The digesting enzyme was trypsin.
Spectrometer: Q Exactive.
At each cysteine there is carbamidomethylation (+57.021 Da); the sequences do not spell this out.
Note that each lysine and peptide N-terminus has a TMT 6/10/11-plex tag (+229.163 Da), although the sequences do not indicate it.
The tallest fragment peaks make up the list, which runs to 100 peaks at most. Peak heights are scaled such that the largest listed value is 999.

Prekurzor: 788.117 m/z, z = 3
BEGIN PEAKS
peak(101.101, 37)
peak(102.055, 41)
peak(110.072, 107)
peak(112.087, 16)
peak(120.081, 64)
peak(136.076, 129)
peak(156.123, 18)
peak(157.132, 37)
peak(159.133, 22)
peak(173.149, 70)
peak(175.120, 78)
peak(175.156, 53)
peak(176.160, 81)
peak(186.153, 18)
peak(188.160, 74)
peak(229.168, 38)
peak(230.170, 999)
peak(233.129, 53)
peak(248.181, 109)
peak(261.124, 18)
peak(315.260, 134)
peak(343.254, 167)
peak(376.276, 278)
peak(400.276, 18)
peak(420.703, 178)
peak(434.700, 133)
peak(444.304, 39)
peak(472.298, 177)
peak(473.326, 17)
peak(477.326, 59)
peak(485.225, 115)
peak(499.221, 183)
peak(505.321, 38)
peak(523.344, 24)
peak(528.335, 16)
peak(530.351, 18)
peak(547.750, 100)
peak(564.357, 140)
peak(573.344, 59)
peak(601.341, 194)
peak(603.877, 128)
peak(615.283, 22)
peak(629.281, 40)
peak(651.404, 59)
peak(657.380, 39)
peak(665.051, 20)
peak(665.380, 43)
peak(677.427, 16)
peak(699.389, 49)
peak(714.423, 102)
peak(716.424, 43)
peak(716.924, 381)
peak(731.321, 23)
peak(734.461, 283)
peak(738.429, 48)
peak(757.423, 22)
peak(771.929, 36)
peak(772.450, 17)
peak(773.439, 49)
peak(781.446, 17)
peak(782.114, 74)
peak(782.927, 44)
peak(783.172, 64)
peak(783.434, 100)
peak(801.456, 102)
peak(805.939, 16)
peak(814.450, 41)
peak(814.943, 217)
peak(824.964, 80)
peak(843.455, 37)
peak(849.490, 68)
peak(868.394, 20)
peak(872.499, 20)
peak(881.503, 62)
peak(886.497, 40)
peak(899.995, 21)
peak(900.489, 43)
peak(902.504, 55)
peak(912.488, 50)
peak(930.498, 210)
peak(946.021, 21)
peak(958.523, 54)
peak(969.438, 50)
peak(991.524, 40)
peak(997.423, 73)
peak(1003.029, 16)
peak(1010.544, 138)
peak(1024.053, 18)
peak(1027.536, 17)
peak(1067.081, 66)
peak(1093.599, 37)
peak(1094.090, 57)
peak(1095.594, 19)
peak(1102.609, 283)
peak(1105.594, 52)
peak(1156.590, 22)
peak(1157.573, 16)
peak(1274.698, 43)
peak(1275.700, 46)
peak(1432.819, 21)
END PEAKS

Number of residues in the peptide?
Its length is 15 residues.

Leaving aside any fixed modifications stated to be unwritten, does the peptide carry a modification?
No, none to report.

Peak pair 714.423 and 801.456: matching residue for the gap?
The spacing comes out at 87.033. That corresponds to serine (S), residue mass 87.032.

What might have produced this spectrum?
IEELSEPEKDGISTK, probability 0.99

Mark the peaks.
y1 376.276, y2 477.326, y3 564.357, y5 734.461, y6 849.490, y7++ 603.877, y9++ 716.924, y10++ 781.446, y11++ 824.964, y12++ 881.503, y13++ 946.021, y14++ 1010.544, b1 343.254, b2 472.298, b3 601.341, b4 714.423, b5 801.456, b6 930.498, b8 1156.590, b9++ 757.423, b10++ 814.943, b11++ 843.455, b12++ 899.995, y12-H2O++ 872.499, b6-H2O 912.488, b10-H2O++ 805.939, a1 315.260, a2 444.304, a3 573.344, a6 902.504, precursor-H2O+++ 782.114, internal-PEKD 699.389, Imm-E 102.055, tag ion 230.170, b12++ M+1 900.489

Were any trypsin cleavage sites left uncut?
1 found, after K9.

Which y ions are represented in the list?
y1, y2, y3, y5, y6, y7, y9, y10, y11, y12, y13 and y14.

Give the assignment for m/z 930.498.
Ion b6 is the peak at m/z 930.498: the first 6 residues (IEELSE), charge 1+.